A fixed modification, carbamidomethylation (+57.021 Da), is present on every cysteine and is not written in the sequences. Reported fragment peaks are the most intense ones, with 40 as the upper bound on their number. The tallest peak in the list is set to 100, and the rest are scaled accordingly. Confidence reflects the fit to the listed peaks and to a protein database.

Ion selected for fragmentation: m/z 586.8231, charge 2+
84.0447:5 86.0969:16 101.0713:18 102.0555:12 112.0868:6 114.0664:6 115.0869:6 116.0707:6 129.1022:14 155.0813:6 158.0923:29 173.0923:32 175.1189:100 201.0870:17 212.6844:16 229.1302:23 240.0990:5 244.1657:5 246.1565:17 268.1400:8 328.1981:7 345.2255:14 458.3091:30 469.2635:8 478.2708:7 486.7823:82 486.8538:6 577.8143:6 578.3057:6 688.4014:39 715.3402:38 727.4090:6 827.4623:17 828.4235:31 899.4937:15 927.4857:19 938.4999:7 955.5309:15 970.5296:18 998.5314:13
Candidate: AEQRTEIVAR (prob. 0.99)
PTMs: none | Elemental formula: C48H85N17O17 | Calculated mass: 1171.6309 Da | Intensity explained: 84% | Cleavages seen: 6 of 9 | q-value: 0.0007 | Measured neutral mass: 1171.632 Da
Labelled peaks:
Imm-E-H2O	84.04
Imm-L/I	86.10
Imm-Q	101.07
Imm-E	102.06
Imm-R-NH3	112.09
y_1-NH3	158.09
a_2	173.09
y_1	175.12
b_2	201.09
y_2-NH3	229.13
y_2	246.16
y_3-NH3	328.20
y_3	345.23
y_4	458.31
y_8-NH3^2+	478.27
y_8^2+	486.78
precursor-H2O^2+	577.81
precursor-NH3^2+	578.31
y_6	688.40
b_6	715.34
b_7	828.42
a_8	899.49
b_8	927.49
y_8-NH3	955.53
a_9	970.53
b_9	998.53

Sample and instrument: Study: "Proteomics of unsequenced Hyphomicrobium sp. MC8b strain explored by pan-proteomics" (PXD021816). The sample comes from Hyphomicrobium sp. MC8b. Experimental condition: strain: MC8b; material: cells; medium: mineral minimal medium; time: exponential phase; genome: PRJEB40967. Digestion enzyme: trypsin. The peptides were measured on Q Exactive HF.